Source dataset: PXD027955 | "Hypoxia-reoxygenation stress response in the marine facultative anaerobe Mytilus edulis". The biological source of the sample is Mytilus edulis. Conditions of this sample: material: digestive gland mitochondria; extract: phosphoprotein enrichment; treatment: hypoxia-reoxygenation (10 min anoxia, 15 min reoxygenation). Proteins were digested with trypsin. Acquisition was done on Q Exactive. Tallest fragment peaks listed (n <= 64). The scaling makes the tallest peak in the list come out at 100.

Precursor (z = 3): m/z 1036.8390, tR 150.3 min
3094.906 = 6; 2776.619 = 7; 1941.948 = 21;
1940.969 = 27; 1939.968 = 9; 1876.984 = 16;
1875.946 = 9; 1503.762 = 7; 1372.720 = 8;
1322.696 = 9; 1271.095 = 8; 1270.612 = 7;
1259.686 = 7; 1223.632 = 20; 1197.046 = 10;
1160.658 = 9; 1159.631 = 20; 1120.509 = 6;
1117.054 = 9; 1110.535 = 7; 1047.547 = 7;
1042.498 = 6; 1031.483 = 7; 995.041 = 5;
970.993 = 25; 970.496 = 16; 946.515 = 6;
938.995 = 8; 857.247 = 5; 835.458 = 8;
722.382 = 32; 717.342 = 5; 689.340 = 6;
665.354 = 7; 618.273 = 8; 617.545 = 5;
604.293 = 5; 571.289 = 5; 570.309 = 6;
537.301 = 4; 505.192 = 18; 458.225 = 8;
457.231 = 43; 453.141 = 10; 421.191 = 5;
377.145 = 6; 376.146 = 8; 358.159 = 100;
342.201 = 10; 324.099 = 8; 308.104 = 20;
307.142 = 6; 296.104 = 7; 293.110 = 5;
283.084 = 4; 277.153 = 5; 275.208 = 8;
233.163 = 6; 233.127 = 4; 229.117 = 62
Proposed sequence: DIEVLFC(+57.02)YEPYDELVLM(+15.99)QLGQFDKK
Confidence: secure, 99%
Formula: C142H214N30O44S2
Calculated mass: 3107.4872 Da
Bonds covered: 13 of 24
Protein match: TRAP1 (MEDL_12079, A0A8S3QNR0)
Precursor neutral mass: 3107.495 Da
Labelled peaks:
275.208,y2
537.301,y4
665.354,y5
722.382,y6
835.458,y7
1110.535,y9
1223.632,y10
1322.696,y11
1939.968,y16
970.496,y16^2
229.117,b2
358.159,b3
457.231,b4
570.309,b5
946.515,y8-NH3
293.110,int. YE
296.104,int. C(+57.02)Y-CO
308.104,int. FC(+57.02)
324.099,int. C(+57.02)Y
342.201,int. IEV
376.146,int. PYD
421.191,int. LFC(+57.02)
453.141,int. C(+57.02)YE
505.192,int. EPYD
618.273,int. PYDEL
717.342,int. PYDELV
970.993,y16^2 13C